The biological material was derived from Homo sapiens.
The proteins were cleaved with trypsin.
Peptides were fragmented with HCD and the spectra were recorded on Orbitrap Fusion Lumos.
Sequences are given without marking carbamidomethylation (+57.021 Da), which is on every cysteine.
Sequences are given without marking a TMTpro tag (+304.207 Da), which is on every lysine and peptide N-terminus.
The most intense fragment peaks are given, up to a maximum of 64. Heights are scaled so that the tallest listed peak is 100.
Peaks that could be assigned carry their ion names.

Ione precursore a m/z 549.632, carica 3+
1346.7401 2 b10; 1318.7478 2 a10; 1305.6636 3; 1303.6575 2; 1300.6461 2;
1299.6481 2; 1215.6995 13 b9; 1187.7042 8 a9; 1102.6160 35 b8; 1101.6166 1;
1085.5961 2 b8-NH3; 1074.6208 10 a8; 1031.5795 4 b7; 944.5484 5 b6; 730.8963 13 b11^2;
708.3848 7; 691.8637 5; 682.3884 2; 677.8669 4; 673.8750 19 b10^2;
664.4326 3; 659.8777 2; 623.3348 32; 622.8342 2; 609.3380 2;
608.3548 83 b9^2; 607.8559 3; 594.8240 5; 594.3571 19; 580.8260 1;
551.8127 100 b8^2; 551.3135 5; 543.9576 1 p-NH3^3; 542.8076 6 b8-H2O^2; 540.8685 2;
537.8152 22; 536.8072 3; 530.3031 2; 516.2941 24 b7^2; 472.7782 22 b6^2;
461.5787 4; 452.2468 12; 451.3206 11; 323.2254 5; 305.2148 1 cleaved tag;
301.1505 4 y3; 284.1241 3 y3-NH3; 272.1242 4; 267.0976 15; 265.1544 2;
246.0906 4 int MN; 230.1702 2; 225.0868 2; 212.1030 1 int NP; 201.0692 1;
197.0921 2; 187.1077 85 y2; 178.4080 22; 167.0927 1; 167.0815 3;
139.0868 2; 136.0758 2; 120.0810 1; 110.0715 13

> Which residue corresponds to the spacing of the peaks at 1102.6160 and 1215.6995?
Peak-to-peak difference 113.0835; matches leucine or isoleucine (L/I), residue mass 113.0841.

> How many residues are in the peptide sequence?
13 residues.

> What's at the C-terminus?
Alanine, symbol A.

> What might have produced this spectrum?
RPISADSAIMNPA
Est. probability: 98%
Other candidates: nothing close

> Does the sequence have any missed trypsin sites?
Zero.

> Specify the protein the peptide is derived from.
Clathrin heavy chain 1 (CLTC, Q00610), residues 64 to 76.

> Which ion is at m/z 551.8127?
m/z 551.8127 is b8^2: the first 8 residues (RPISADSA), charge 2+.